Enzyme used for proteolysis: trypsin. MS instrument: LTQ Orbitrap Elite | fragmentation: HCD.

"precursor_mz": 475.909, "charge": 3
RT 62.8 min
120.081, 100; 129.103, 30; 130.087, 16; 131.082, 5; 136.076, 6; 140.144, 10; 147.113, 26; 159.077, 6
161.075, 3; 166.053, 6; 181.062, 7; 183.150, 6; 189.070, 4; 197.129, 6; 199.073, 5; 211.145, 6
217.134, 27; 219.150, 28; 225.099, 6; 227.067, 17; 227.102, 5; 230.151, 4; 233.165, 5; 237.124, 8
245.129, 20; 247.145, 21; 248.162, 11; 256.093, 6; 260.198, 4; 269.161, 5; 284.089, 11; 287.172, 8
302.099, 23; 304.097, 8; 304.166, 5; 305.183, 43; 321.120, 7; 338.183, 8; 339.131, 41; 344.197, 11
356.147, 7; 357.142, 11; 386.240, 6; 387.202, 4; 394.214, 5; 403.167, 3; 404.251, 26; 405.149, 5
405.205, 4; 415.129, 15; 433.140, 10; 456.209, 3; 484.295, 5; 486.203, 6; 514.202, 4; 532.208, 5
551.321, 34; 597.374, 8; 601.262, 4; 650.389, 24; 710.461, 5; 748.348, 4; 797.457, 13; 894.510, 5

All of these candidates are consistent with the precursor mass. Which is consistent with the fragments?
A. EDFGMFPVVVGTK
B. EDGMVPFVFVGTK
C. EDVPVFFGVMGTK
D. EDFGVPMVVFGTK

Choice B (EDGMVPFVFVGTK).

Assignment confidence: near certain, 99%
Identified fragments: 147.11 -> y1 | 248.16 -> y2 | 305.18 -> y3 | 404.25 -> y4 | 551.32 -> y5 | 650.39 -> y6 | 797.46 -> y7 | 894.51 -> y8 | 302.10 -> b3 | 433.14 -> b4 | 532.21 -> b5 | 129.10 -> y1-H2O | 130.09 -> y1-NH3 | 230.15 -> y2-H2O | 287.17 -> y3-H2O | 386.24 -> y4-H2O | 227.07 -> b2-H2O | 284.09 -> b3-H2O | 415.13 -> b4-H2O | 514.20 -> b5-H2O | 131.08 -> int GT-CO | 159.08 -> int GT | 161.08 -> int GM-CO | 189.07 -> int GM | 197.13 -> int VP | 217.13 -> int PF-CO | 219.15 -> int FV-CO | 245.13 -> int PF | 247.15 -> int FV | 304.10 -> int DGM | 304.17 -> int FVG | 344.20 -> int VPF | 394.21 -> int FVF | 403.17 -> int DGMV | 120.08 -> imm F